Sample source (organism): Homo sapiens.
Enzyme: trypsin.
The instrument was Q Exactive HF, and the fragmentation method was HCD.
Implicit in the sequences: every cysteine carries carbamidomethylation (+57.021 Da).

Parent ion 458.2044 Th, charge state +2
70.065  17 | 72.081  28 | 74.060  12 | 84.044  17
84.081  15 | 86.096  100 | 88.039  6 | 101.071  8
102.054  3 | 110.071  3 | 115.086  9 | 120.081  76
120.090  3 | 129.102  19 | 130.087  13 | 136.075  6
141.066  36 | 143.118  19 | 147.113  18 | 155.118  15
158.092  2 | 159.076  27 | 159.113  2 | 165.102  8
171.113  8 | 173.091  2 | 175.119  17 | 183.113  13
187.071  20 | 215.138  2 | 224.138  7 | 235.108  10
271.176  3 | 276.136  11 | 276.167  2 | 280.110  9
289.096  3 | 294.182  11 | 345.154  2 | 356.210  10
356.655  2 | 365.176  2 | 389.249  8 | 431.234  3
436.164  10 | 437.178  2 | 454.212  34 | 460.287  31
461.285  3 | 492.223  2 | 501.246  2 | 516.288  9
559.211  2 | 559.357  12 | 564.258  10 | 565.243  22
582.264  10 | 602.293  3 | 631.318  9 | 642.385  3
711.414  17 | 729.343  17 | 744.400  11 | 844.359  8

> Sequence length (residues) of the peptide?
7 residues in total.

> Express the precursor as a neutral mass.
A neutral mass of 914.394 Da follows from (m/z − 1.00728) × 2.

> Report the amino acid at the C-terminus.
Lysine [K].

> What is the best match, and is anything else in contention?
ADFQCFK, 0.99

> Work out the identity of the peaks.
147.11: y1, 294.18: y2, 454.21: y3, 582.26: y4, 729.34: y5, 365.18: y5++, 844.36: y6, 187.07: b2, 129.10: y1-H2O, 130.09: y1-NH3, 437.18: y3-NH3, 564.26: y4-H2O, 565.24: y4-NH3, 356.66: y5-NH3++, 159.08: a2, 436.16: FQC internal, 84.04: imm Q-NH3, 84.08: imm K-NH3, 88.04: imm D, 101.07: imm Q, 120.08: imm F

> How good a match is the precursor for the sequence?
That is an error of -1.5 ppm, since the calculated m/z is 458.2051.

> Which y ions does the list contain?
y1, y2, y3, y4, y5 and y6.

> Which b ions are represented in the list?
b2.